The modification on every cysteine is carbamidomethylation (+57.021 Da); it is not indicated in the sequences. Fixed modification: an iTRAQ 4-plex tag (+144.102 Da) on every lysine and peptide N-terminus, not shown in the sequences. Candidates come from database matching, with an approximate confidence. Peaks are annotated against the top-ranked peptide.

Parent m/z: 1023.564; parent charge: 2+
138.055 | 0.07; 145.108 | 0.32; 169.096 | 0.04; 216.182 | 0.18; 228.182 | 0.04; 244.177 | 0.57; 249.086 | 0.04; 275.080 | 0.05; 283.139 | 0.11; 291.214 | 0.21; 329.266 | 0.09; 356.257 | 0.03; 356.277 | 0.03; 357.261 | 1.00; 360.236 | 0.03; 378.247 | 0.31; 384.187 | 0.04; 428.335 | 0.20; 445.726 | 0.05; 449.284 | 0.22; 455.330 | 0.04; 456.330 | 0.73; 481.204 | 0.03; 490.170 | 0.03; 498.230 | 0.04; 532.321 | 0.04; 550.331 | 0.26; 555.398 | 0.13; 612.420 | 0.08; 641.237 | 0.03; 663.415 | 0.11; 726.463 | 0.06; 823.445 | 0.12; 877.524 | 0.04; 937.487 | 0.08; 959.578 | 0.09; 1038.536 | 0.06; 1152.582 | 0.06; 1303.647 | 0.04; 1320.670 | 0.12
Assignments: 291.214 y1 +K, 378.247 y2 +S, 449.284 y3 +A, 550.331 y4 +T, 663.415 y5 +L, 823.445 y6 +C, 937.487 y7 +N, 1038.536 y8 +T, 1152.582 y9 +N, 1320.670 y11 +PA, 244.177 b1 +V, 357.261 b2 +I, 456.330 b3 +V, 555.398 b4 +V, 612.420 b5 +G, 726.463 b6 +N, 360.236 y2-18, 532.321 y4-18, 1303.647 y11-17, 877.524 b8-17, 216.182 a1, 329.266 a2, 428.335 a3, 169.096 internal-PA, 275.080 internal-NC, 283.139 internal-NPA, 384.187 internal-PANT, 490.170 internal-NTNC, 498.230 internal-PANTN, 145.108 cleaved tag
Candidate: VIVVGNPANTNCLTASK
Chance of being right: 0.99
Elemental formula: C82[13C]6H152N24[15N]2O27S; Calculated monoisotopic mass: 2045.1183 Da; Intensity explained: 92%; Protein's organism: Mus musculus; Neutral mass: 2045.113 Da; Order not fixed by the main ion series: P7-A8

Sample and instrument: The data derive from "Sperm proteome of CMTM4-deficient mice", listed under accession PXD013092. Source species: Mus musculus. Sample conditions: material: sperm; itraq mix: Cmtm4 knockout and wild type. The proteins underwent trypsin digestion. Instrument used: Q Exactive.